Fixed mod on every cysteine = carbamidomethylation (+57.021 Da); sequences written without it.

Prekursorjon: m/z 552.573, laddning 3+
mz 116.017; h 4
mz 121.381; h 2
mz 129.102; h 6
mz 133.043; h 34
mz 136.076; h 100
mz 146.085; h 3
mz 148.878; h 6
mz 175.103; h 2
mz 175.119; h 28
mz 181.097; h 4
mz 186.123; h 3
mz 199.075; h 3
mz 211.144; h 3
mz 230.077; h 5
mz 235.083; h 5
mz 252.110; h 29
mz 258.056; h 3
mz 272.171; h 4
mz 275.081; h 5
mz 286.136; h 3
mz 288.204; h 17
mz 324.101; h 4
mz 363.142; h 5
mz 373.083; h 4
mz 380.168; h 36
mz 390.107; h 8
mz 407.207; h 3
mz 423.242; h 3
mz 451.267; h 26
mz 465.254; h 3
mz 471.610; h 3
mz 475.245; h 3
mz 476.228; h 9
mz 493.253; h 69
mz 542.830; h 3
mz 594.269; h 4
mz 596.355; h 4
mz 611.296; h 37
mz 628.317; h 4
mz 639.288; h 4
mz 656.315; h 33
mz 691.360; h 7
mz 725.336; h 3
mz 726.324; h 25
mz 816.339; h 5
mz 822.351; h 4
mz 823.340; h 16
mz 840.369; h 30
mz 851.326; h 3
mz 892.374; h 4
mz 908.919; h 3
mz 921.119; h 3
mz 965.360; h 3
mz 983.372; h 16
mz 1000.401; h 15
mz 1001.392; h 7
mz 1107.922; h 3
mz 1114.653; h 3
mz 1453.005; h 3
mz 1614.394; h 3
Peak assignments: y(1) +R = 175.119, y(2) +L = 288.204, y(3) +Y = 451.267, y(4) +C = 611.296, y(5) +D = 726.324, y(6) +N = 840.369, y(7) +C = 1000.401, b(2) +NH = 252.110, b(3) +Q = 380.168, b(4) +L = 493.253, b(5) +Y = 656.315, b(6) +C = 816.339, y(4)-17 = 594.269, y(6)-18 = 822.351, y(6)-17 = 823.340, y(7)-17 = 983.372, b(2)-17 = 235.083, b(3)-17 = 363.142, b(4)-18 = 475.245, b(4)-17 = 476.228, b(5)-17 = 639.288, a(5) = 628.317, int. ND = 230.077, int. CN = 275.081, int. YC = 324.101, int. CND = 390.107, imm(C(cam)) = 133.043, imm(Y) = 136.076
Suggested sequence: NHQLYCNDCYLR (confident)
Molecular formula: C69H102N22O22S2
Calculated monoisotopic mass: 1654.6980 Da
Share of listed intensity explained: 83%
Bond coverage: 10 of 11
Source protein: LIM domain only protein 7 (LMO7, Q8WWI1)
Measured neutral mass: 1654.697 Da
Residues whose order the peaks leave open: N1-H2

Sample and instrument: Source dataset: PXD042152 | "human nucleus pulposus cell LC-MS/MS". organism=Homo sapiens. Sample details: material: nucleus pulposus cells; treatment: control IgG pull-down; extract: co-immunoprecipitate, SDS-PAGE in-gel digest. Protease for the digest: trypsin. Run on Q Exactive, fragmented with HCD.